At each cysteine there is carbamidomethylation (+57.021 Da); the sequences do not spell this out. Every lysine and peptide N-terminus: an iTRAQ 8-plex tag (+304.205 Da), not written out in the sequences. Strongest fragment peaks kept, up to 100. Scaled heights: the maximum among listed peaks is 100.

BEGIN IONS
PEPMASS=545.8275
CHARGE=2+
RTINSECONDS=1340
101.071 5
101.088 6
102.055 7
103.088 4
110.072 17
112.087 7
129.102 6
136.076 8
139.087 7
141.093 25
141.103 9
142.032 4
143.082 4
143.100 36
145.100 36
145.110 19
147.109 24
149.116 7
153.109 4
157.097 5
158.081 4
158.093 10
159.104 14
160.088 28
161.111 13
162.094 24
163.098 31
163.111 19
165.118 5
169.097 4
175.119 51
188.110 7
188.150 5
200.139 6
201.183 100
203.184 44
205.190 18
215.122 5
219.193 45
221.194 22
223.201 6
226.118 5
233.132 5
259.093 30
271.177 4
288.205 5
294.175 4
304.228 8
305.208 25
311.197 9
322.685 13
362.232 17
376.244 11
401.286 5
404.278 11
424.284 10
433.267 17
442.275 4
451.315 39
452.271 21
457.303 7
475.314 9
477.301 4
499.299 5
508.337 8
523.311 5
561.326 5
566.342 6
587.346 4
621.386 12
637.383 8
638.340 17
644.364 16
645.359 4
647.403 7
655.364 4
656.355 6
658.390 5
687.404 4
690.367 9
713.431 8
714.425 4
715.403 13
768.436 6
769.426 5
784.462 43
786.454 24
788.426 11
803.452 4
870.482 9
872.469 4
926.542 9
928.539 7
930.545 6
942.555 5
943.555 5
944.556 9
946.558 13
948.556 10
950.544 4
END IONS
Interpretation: GAQELLR
Assignment confidence: good
Alternative assignments: none
PTMs: only the fixed ones | Chemical formula: C40[13C]7H83N14[15N]O14 | Calculated monoisotopic mass: 1089.6449 Da | Mass error: -4.1 ppm | Bonds covered: 6 of 6 | Order not shown by the fragments: none
Peak assignments: 101.071 is imm Q | 102.055 is imm E | 112.087 is imm R-NH3 | 158.093 is y1-NH3 | 175.119 is y1 | 271.177 is y2-NH3 | 288.205 is y2 | 305.208 is cleaved tag | 362.232 is b1 | 401.286 is y3 | 433.267 is b2 | 561.326 is b3 | 658.390 is y5 | 690.367 is b4 | 803.452 is b5

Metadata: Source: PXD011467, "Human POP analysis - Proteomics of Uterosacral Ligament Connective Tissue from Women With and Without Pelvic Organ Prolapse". The biological source of the sample is Homo sapiens. Conditions of this sample: material: uterosacral ligament connective tissue. Enzyme: trypsin. The experiment used Q Exactive as its mass spectrometer.